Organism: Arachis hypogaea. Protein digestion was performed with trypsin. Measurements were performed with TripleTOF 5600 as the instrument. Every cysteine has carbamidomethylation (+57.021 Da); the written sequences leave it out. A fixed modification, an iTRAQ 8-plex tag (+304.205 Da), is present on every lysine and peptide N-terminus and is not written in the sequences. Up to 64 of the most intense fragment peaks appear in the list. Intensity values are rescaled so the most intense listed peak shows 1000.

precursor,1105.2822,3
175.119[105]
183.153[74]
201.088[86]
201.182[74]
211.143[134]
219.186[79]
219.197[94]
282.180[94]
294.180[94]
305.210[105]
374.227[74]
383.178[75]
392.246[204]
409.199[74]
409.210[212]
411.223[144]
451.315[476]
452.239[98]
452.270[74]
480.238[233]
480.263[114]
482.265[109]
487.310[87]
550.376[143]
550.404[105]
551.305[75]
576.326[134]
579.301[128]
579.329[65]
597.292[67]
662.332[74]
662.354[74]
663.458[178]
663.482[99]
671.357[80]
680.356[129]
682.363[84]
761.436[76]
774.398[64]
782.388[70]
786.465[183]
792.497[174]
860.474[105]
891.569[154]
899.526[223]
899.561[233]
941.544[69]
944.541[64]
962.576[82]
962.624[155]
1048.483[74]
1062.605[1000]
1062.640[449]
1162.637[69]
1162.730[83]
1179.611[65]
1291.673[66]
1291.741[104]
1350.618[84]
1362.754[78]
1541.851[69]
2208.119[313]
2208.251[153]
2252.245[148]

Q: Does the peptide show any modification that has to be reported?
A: Nope.

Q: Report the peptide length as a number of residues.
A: 26 residues.

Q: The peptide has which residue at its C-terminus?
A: Lysine [K].

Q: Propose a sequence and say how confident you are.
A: SPSPLLYPPVDAVTPLAEAEAVELVK 0.99

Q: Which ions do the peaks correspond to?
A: {"451.315": "y1", "550.376": "y2", "663.482": "y3", "891.569": "y5", "962.624": "y6", "1291.741": "y9", "1362.754": "y10", "2252.245": "y19", "392.246": "b1", "576.326": "b3", "786.465": "b5", "899.561": "b6", "1062.605": "b7", "1541.851": "b12", "282.180": "internal PLA", "294.180": "internal PPV", "409.210": "internal PPVD", "411.223": "internal PLAE", "305.210": "cleaved tag"}